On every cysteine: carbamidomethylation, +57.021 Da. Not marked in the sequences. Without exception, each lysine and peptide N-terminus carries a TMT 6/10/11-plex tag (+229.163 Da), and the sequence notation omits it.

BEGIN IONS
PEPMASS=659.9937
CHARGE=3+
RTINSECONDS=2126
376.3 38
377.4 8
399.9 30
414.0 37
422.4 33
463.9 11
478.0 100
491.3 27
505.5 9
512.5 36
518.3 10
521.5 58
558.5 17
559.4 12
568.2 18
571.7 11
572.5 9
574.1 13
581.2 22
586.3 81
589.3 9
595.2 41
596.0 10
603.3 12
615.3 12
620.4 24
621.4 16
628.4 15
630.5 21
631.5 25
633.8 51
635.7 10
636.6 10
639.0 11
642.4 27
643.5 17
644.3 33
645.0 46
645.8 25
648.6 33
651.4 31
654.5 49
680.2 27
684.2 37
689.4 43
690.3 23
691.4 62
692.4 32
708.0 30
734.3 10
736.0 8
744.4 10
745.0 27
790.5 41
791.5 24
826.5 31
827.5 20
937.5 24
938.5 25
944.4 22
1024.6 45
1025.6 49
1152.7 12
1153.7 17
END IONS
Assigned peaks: y4 = 491.3 | y5 = 620.4 | y6 = 691.4 | y7 = 790.5 | y8 = 937.5 | y9 = 1024.6 | y10 = 1152.7 | b3 = 558.5 | b4 = 689.4 | b5 = 826.5 | b5++ = 414.0 | b6++ = 478.0 | b7++ = 521.5 | b8++ = 595.2 | b9++ = 644.3 | b10++ = 680.2 | b11++ = 744.4 | y5-NH3 = 603.3 | b4 isotope = 690.3 | y6 isotope = 692.4 | y7 isotope = 791.5 | b5 isotope = 827.5
Peptide call: AEQMHQSFVAETSQR
Assignment confidence: 0.99
PTMs: only the fixed ones; Elemental formula: C80[13C]4H133N24[15N]O28S; Monoisotopic mass: 1976.9577 Da; Bond coverage: 9 of 14; Species: Homo sapiens

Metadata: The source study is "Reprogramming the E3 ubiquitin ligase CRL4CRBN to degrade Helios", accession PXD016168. Species of origin: Homo sapiens. The sample: run type: fraction series; strain: Jurkat; material: cells; health: T-cell acute lymphoblastic leukemia cell line; time: 4 hours; tmt channels: vehicle (DMSO) x3, ALV1 1 µM, ALV2 1 µM; fraction: 19. The protease used was trypsin. Fragment spectra were generated by CID and measured on Orbitrap Fusion Lumos. Expect fragment mass errors of up to 0.5 m/z.